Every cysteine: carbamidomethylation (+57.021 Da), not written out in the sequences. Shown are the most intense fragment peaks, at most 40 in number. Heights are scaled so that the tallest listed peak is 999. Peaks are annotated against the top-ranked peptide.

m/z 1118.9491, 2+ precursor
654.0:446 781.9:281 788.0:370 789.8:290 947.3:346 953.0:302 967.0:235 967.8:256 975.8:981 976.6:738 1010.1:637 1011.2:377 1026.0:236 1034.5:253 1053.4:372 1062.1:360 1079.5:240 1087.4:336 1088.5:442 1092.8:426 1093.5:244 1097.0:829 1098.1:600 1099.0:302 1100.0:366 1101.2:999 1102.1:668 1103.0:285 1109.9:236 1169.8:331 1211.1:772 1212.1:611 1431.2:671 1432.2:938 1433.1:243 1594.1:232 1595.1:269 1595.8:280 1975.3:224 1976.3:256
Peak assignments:
654.0 y5
781.9 y6
788.0 b10-H2O
947.3 y18 2+
953.0 y8
975.8 y19 2+
1010.1 y9
1011.2 y9 M+1
1026.0 b12
1062.1 y21 2+
1097.0 y10
1098.1 y10 M+1
1109.9 p-H2O 2+
1211.1 y11
1212.1 y11 M+1
1431.2 y13
1975.3 b21
1976.3 b21 M+1
Interpretation: GGGDGAGGNYGYNSGGNQNYDSR
Est. probability: 0.99
Also possible: nothing close
PTMs: none; Elemental formula: C89H125N31O38; Calculated mass: 2235.8802 Da; Mass error: +1.5 ppm; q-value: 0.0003; Residues the ladder does not order: G3-D4, A6-Y10, G11-Y12, G16-N17, N19-D21, S22-R23

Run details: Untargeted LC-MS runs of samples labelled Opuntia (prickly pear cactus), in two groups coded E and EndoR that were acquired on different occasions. The enzyme used for digestion was trypsin. MS/MS fragmentation: CID. Expect fragment mass errors of up to 0.5 m/z.